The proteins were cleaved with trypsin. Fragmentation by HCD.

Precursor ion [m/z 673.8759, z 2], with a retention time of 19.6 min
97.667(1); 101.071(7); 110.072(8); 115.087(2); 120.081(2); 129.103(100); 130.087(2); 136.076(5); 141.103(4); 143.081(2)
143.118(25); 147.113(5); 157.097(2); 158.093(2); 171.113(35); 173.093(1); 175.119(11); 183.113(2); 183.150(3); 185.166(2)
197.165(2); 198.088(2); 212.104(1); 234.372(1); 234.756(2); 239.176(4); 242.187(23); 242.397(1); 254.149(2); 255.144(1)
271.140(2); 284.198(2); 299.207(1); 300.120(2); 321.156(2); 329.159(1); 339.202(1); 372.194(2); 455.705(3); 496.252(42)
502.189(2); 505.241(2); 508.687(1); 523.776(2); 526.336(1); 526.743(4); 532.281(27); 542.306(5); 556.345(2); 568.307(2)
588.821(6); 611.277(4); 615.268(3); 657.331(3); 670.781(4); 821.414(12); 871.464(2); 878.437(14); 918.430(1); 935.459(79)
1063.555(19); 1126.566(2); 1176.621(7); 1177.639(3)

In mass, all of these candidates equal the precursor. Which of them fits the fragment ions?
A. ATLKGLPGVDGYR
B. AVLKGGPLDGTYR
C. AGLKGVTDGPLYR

The answer is B.

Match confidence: 99%
Fragment annotation:
ion	m/z
y1	175.12
y4	496.25
y5	611.28
y7	821.41
y8	878.44
y9	935.46
y10	1063.56
y10++	532.28
y11++	588.82
b2	171.11
b3	284.20
b6	526.34
y1-NH3	158.09
y2-NH3	321.16
y9-NH3	918.43
a2	143.12
internal-GGP	212.10
internal-LK	242.19
internal-LKG	299.21
imm(Y)	136.08